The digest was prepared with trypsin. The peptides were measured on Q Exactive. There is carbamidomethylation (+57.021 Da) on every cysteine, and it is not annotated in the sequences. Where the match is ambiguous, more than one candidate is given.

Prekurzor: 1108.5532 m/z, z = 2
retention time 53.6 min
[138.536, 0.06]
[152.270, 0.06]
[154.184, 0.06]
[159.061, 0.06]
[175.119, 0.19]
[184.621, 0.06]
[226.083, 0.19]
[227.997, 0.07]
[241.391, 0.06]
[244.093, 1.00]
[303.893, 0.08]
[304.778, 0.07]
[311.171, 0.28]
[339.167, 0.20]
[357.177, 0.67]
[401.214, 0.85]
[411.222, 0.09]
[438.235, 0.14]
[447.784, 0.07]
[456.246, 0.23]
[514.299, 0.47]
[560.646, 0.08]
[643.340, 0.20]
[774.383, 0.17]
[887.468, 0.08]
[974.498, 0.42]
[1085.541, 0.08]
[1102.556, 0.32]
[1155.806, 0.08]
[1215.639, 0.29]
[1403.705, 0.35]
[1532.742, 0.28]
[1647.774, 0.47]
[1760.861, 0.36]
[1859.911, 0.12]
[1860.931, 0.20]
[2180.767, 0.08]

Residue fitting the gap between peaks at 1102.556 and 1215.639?
Gap: 113.083 | Match: leucine or isoleucine (L/I) | Residue mass: 113.084

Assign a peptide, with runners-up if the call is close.
ENIVLDEGMLQSLMELPER
P(correct): 99%

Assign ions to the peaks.
b_2 = 244.09, y_3 = 401.21, b_3 = 357.18, y_14 = 1647.77, y_4 = 514.30, y_8 = 974.50, y_15 = 1760.86, y_12 = 1403.71, y_9 = 1102.56, y_10 = 1215.64, y_13 = 1532.74, b_4 = 456.25, b_3-H2O = 339.17, y_5 = 643.34, y_1 = 175.12, b_2-H2O = 226.08, y_6 = 774.38, b_4-H2O = 438.24, y_16 = 1859.91, y_7 = 887.47

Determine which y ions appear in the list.
y1, y3, y4, y5, y6, y7, y8, y9, y10, y12, y13, y14, y15 and y16.

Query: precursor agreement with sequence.
A theoretical m/z of 1108.5505 puts the error at +2.4 ppm.

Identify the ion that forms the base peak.
At m/z 244.093: b_2, corresponding to the first 2 residues (EN), charge 1+.